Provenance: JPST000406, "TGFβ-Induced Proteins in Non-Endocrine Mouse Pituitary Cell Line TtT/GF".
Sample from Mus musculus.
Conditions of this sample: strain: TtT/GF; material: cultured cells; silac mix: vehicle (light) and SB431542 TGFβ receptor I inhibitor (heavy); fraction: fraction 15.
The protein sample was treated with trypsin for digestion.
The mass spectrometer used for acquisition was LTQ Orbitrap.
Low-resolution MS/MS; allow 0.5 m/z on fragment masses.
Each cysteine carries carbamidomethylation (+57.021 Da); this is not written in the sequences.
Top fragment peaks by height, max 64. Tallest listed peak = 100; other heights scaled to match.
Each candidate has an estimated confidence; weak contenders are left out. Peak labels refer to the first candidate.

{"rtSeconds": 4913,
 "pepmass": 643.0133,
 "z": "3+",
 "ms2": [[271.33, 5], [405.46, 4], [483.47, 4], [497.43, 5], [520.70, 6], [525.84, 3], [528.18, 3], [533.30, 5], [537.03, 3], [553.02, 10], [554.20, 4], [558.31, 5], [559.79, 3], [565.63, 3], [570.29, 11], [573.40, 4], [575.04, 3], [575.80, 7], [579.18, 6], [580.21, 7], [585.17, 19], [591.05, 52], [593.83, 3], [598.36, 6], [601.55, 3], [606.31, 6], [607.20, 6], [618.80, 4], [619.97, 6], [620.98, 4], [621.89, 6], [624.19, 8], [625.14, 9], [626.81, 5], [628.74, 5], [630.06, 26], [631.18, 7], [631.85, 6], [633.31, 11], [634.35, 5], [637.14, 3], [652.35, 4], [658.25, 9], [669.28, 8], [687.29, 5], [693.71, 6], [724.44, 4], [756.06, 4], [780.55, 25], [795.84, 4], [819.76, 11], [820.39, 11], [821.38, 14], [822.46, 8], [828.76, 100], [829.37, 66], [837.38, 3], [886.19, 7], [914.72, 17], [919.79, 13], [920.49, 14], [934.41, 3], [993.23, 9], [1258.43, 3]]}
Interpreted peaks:
y(6)	658.25
y(7) +Y	821.38
y(8) +L	934.41
y(11)^2 +PNI	630.06
y(12)^2 +D	687.29
y(13)^2 +W	780.55
y(14)^2 +P	828.76
y(14)^3	553.02
y(15)^3 +N	591.05
y(16)^2 +G	914.72
b(6)	669.28
b(9) +PNI	993.23
b(15)^2	837.38
y(14)-H2O^2	819.76
y(7) isotope	822.46
Top candidate: VGNPWDPNILYGPLHTK[+6.0201]
Confidence: firm
Modifications: a heavy SILAC label on K17; Elemental formula: C84[13C]6H133N23O24; Calculated mass: 1926.0095 Da; Precursor mass error: +4.4 ppm; Intensity explained: 46%; From protein: Alpha-aminoadipic semialdehyde dehydrogenase (Aldh7a1, Q9DBF1); Location: 359-375